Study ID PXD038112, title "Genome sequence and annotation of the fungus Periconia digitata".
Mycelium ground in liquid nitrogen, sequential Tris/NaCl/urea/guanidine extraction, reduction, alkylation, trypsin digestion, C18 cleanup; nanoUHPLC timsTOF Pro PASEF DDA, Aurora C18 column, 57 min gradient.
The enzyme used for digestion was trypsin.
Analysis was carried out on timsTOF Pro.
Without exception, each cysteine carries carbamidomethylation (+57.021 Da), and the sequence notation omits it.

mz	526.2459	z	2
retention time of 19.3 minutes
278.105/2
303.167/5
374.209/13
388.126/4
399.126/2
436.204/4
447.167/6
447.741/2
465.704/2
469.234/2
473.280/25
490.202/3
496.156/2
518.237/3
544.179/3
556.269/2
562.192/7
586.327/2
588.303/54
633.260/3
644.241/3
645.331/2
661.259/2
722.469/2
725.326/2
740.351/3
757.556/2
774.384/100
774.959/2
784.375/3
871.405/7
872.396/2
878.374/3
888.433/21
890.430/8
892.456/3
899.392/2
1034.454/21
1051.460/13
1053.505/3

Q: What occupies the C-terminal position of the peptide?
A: Arginine, i.e. R.

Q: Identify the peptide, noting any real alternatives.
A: YNWDVAQR - 0.99

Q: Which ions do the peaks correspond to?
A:
- 374.209: y3+
- 473.280: y4+
- 588.303: y5+
- 774.384: y6+
- 888.433: y7+
- 871.405: y7-NH3+
- 447.167: b3-NH3+
- 562.192: b4-NH3+
- 661.259: b5-NH3+
- 436.204: a3+

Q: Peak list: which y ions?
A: y3, y4, y5, y6 and y7.

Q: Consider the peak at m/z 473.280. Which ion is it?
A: The identity of the m/z 473.280 peak is y4+: the last 4 residues (VAQR), charge 1+.